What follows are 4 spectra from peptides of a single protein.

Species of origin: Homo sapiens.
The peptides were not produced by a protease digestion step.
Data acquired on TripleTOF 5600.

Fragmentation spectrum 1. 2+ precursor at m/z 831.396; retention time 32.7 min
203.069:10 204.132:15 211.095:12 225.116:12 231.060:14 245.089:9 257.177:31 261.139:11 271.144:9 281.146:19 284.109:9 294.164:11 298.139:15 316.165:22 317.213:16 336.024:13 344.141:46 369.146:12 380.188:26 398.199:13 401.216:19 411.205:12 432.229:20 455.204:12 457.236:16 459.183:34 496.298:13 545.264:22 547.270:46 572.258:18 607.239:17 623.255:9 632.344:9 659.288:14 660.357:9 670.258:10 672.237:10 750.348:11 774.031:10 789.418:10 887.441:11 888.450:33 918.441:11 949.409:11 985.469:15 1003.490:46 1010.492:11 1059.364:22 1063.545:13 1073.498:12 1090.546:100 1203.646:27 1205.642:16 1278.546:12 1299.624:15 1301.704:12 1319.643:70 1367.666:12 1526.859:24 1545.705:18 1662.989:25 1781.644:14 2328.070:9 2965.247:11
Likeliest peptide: DDIDLSDVELDDLGK, probability 0.99
Peaks accounted for:
1090.546  y10
1003.490  y9
344.141  b3
547.270  y5
459.183  b4
888.450  y8
1203.646  y11
432.229  y4
572.258  b5
317.213  y3
204.132  y2
985.469  y9-H2O
659.288  b6
231.060  b2
1073.498  y10-NH3
789.418  y7
203.069  a2
660.357  y6

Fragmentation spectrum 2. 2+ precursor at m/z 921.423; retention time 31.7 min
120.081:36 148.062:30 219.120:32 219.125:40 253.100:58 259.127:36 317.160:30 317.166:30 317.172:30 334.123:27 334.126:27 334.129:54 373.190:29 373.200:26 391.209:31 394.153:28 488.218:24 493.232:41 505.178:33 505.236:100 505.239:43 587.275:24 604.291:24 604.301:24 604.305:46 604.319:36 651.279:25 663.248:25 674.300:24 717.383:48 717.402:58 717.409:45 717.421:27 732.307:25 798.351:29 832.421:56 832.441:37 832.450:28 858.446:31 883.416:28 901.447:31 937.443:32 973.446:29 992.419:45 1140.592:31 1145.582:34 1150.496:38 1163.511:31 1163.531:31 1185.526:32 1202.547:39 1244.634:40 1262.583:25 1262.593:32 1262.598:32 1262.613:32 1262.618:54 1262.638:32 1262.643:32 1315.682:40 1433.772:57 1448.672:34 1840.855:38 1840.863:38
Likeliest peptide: FDKNVLDSEDVWM[+15.9949]VE, probability 0.99
Peaks accounted for:
717.402  b6
832.421  b7
604.305  b5
992.419  y8-H2O
505.239  b4
120.081  immonium F
1448.672  b12
1262.593  b11
901.447  b8-H2O
1163.531  b10
391.209  b3
148.062  y1
798.351  b13²⁺
373.190  b3-H2O
394.153  y3
488.218  b4-NH3
587.275  b5-NH3

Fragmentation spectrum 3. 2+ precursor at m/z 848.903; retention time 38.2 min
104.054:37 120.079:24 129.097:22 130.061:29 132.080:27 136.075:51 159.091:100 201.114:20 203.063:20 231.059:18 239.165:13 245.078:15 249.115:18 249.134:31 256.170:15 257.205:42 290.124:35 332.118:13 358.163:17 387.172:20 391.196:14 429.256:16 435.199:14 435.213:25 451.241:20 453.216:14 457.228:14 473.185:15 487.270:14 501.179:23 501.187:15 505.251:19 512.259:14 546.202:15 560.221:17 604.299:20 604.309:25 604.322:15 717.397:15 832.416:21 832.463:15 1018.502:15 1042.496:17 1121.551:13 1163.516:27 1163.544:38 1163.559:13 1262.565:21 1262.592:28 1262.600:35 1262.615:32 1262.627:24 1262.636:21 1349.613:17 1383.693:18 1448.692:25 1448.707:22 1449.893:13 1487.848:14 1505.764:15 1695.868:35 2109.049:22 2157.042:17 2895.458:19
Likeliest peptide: FDKNVLDSEDVWMV, probability 0.99
Peaks accounted for:
159.091  immonium W
104.054  immonium M
249.134  y2
1262.592  b11
1163.516  b10
1448.692  b12
435.213  y3
604.309  b5
120.079  immonium F
832.416  b7
451.241  b8-H2O²⁺
505.251  b4
717.397  b6
391.196  b3

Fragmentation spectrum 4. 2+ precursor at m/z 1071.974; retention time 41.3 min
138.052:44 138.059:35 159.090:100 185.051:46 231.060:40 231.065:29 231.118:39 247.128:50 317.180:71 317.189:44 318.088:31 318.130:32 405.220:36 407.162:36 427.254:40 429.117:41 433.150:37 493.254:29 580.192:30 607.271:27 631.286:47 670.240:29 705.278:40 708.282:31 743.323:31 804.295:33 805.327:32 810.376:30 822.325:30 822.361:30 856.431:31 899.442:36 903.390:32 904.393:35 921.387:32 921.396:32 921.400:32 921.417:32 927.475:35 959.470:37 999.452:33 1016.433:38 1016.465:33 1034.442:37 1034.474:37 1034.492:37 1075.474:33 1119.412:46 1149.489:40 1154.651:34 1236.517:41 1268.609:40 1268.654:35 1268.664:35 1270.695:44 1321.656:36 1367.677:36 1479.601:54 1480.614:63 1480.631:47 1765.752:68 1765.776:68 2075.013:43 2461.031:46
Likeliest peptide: DDSFDKNVLDSEDVWMVE, probability 0.99
Peaks accounted for:
159.090  immonium W
1765.752  b15
1480.614  b13
247.128  y2
1236.517  b11
231.060  b2
1149.489  b10
1034.474  b9
904.393  b8-H2O M+1
1016.465  b9-H2O
921.396  b8
903.390  b8-H2O
318.088  b3
708.282  b6
822.325  b7
580.192  b5

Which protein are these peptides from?
Protein disulfide-isomerase A6 (PDIA6, Q15084).

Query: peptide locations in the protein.
DDSFDKNVLDSEDVWMVE (167-184), FDKNVLDSEDVWMV (170-183), FDKNVLDSEDVWMVE (170-184), DDIDLSDVELDDLGK (423-437).

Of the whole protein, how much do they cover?
8% coverage, from 33 of 440 residues.